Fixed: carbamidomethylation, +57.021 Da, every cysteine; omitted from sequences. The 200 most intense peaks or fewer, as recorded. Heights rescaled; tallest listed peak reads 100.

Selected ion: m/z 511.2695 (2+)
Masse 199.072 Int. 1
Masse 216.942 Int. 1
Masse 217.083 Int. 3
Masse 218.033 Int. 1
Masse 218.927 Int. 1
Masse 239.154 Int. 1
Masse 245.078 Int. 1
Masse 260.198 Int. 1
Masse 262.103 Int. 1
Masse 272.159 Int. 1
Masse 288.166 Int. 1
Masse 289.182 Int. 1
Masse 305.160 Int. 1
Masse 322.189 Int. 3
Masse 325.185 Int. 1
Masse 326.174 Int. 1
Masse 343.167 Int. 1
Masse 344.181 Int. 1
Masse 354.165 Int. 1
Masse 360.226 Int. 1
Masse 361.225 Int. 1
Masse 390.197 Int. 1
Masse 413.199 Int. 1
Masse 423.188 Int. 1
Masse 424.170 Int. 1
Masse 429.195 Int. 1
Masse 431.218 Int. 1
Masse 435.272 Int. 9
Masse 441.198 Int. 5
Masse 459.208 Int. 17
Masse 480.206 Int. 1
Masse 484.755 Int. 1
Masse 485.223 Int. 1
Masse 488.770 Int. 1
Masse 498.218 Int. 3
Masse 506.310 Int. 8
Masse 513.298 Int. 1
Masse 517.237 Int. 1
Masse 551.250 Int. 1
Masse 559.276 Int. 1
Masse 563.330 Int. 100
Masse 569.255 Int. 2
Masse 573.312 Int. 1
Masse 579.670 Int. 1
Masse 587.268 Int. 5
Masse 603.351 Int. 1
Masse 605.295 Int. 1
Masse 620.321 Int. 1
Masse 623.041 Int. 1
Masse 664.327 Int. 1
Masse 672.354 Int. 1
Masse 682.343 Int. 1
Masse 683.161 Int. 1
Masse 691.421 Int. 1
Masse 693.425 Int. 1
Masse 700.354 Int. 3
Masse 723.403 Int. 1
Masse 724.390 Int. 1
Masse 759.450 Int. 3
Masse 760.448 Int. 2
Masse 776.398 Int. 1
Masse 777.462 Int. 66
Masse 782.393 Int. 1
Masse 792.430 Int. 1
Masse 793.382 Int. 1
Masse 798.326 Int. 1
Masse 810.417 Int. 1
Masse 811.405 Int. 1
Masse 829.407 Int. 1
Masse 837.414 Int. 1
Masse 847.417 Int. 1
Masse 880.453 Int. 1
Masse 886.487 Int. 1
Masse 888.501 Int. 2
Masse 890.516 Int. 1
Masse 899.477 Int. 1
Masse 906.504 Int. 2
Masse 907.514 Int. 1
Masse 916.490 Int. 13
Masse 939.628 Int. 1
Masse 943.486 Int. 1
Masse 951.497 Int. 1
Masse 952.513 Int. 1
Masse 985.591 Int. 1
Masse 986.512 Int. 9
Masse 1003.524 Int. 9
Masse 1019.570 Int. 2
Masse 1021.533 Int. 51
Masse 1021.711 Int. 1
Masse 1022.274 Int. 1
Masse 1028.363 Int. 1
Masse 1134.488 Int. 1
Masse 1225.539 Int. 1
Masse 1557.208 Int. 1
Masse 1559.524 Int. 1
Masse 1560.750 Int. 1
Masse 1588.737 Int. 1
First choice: DEK[hydroxyisobutyryl]GALFR - 90%
Mods: hydroxyisobutyrylation on K3; Molecular formula: C45H72N12O15; Theoretical neutral mass: 1020.5240 Da; Precursor mass error: +0.4 ppm; Share of listed intensity explained: 80%; Backbone bonds with an ion: 7 of 7; Order not fixed by the main ion series: none
Annotation: 217.083 [a2], 245.078 [b2], 272.159 [internal K[hydroxyisobutyryl]G], 305.160 [y2-NH3], 322.189 [y2], 326.174 [internal EK[hydroxyisobutyryl]-H2O], 344.181 [internal EK[hydroxyisobutyryl]], 431.218 [a3], 435.272 [y3], 441.198 [b3-H2O], 459.208 [b3], 498.218 [b4-H2O], 506.310 [y4], 559.276 [a5], 563.330 [y5], 569.255 [b5-H2O], 587.268 [b5], 672.354 [a6], 682.343 [b6-H2O], 700.354 [b6], 777.462 [y6], 829.407 [b7-H2O], 847.417 [b7], 888.501 [y7-H2O], 906.504 [y7], 907.514 [y7 isotope], 1021.533 [parent]

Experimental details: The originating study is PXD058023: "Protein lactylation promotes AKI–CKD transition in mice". The sample analysed here came from Mus musculus. The protein sample was treated with trypsin for digestion. Measurements were performed with timsTOF Pro as the instrument. Note that fragments of known charge are reported as if singly charged.